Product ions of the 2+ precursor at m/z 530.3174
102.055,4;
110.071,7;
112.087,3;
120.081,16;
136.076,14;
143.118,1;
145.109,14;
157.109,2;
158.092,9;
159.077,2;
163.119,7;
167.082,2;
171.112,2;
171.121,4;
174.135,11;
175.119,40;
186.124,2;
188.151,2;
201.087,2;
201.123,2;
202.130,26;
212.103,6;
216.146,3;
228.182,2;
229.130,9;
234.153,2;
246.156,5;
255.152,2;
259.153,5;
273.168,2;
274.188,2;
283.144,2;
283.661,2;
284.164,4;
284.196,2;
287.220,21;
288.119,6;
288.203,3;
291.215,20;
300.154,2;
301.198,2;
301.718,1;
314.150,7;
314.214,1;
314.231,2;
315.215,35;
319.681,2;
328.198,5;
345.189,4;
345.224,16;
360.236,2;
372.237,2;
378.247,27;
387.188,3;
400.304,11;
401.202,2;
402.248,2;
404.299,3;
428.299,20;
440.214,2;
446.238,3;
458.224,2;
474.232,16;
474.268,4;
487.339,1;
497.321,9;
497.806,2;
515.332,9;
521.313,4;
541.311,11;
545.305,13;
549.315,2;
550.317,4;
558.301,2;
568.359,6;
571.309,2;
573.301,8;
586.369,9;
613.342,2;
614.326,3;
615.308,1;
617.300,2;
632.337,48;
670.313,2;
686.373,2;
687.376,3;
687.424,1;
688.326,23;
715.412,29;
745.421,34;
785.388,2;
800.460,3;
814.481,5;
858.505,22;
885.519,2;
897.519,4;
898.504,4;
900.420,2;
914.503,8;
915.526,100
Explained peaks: 632.337 (y6) | 175.119 (y1) | 315.215 (b2) | 745.421 (y7) | 715.412 (b6) | 202.130 (b1) | 858.505 (y8) | 287.220 (a2) | 428.299 (b3) | 345.224 (y3) | 145.109 (whole tag) | 545.305 (y5) | 400.304 (a3) | 174.135 (a1) | 229.130 (y2-17) | 586.369 (b5) | 497.321 (b4-18) | 158.092 (y1-17) | 515.332 (b4) | 288.119 (int. SAE) | 568.359 (b5-18) | 246.156 (y2) | 814.481 (b7) | 328.198 (y3-17) | 521.313 (prec-18(2+)) | 474.268 (y4) | 102.055 (imm(E)) | 387.188 (int. SAEV) | 112.087 (imm(R-17)) | 614.326 (y6-18) | 159.077 (int. SA) | 201.087 (int. AE) | 401.202 (int. LSAE) | 171.112 (int. VA) | 885.519 (b8) | 300.154 (int. AEV) | 201.123 (int. LS) | 157.109 (y1-18) | 143.118 (int. VA-28) | 615.308 (y6-17) | 487.339 (a4)
Interpretation: (+144.10)-GLLSAEVAR, probability 99%
Modifications: an iTRAQ 4-plex tag on the N-terminus; Mass error: -0.3 ppm; Backbone bonds with an ion: 8 of 8; Measured neutral mass: 1058.620 Da

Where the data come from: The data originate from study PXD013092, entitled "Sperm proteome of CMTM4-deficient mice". The sample comes from Mus musculus. Recorded for this sample: material: sperm; itraq mix: Cmtm4 knockout and wild type. The proteins were cleaved with trypsin. MS used: Q Exactive.